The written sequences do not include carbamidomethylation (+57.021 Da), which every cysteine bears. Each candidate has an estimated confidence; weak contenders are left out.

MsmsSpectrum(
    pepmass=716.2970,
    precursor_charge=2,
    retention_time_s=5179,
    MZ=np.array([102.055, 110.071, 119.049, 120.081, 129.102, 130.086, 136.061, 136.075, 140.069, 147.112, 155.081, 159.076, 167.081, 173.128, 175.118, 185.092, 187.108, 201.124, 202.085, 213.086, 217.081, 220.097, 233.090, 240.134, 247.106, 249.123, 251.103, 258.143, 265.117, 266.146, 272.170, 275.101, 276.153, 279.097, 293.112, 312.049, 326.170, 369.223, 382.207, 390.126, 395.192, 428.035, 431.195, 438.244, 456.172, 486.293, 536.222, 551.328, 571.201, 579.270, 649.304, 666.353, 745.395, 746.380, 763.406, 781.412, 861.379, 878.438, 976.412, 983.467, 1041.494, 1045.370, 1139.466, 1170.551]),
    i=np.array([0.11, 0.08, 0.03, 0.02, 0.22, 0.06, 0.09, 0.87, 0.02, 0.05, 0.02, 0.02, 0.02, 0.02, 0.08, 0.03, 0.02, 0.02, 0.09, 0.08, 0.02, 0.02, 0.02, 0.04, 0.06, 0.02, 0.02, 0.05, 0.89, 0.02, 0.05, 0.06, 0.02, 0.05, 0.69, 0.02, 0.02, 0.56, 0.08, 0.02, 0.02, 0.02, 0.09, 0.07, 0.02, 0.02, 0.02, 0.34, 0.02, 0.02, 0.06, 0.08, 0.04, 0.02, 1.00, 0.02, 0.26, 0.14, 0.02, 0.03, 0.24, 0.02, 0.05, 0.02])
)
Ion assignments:
  763.406 y7-H3PO4
  265.117 a2
  136.075 imm. Y
  293.112 b2
  369.223 y3
  551.328 y5-H3PO4
  861.379 y7
  1041.494 y9-H3PO4
  878.438 y8-H3PO4
  102.055 imm. E
  431.195 y7^2
  213.086 int DP
  382.207 y7-H3PO4^2
  175.118 y1
  666.353 y6-H3PO4
  438.244 y4-H3PO4
  649.304 y5
  275.101 b2-H2O
  1139.466 y9
  279.097 int YD
  272.170 y2
  185.092 int DP-CO
  571.201 b4
  251.103 int YD-CO
  976.412 y8
  456.172 b3
  326.170 int PDL
  536.222 y4
Ranked matches:
#1 YEYDPDLS(ph)PPR, high
Modified residues: phosphorylation on S8
Calculated mass: 1430.5755 Da
Matched intensity: 82%
Cleavages seen: 8 of 10
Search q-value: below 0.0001
Precursor neutral mass: 1430.579 Da
Order taken from the database: Y1-E2, P5-D6

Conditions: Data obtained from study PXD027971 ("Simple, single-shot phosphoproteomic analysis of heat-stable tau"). The study's record names Macaca mulatta and Rattus norvegicus. Recorded for this sample: material: dorsolateral prefrontal cortex; time: 25.3 years of age; age group: aged; extract: heat-stable fraction, TiO2 phosphopeptide enrichment. enzyme=trypsin. The mass spectrometer used for acquisition was Q Exactive.